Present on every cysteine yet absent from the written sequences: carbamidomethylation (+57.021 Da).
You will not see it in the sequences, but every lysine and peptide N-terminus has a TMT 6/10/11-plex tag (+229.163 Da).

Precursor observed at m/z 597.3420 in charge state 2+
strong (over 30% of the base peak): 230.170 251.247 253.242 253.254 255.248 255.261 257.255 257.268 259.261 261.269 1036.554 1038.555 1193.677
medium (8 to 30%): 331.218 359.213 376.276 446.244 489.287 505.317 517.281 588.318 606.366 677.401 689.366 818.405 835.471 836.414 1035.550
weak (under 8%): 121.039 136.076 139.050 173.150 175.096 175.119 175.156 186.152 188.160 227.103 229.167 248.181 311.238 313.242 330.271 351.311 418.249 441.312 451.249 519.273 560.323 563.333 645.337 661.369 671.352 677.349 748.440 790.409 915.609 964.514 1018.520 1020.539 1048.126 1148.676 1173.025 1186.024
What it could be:
1. ESAATEK: 99%
Modified residues: only the fixed ones
Monoisotopic mass: 1192.6705 Da
Intensity explained: 30%
Bond coverage: 6 of 6
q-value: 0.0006
Protein: Actin-modulator (MGAL_10B002664, A0A8B6D0L8)
Residues: 31-37
Taxon: Mytilus galloprovincialis
Observed mass: 1192.669 Da
Order not fixed by the main ion series: none
Fragment ions: tag ion at 230.170 | a1 at 331.218 | b1 at 359.213 | y1 at 376.276 | a2 at 418.249 | b2 at 446.244 | a3 at 489.287 | y2 at 505.317 | b3 at 517.281 | a4 at 560.323 | b4 at 588.318 | y3 at 606.366 | a5 at 661.369 | b5-H2O at 671.352 | y4 at 677.401 | b5 at 689.366 | y5 at 748.440 | a6 at 790.409 | b6 at 818.405 | y6 at 835.471 | parent at 1193.677

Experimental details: Organism: Mytilus galloprovincialis. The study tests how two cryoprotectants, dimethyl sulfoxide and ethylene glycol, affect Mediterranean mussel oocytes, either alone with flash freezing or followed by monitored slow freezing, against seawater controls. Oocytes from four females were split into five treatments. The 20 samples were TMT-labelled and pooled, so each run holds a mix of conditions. The sample: material: oocytes; multiplexed conditions: seawater control, DMSO 1.5 M, ethylene glycol 1.5 M, each cryoprotectant with flash freezing or monitored slow freezing; fraction: 2. The peptides result from digestion with trypsin. Acquisition instrument: LTQ Orbitrap Elite.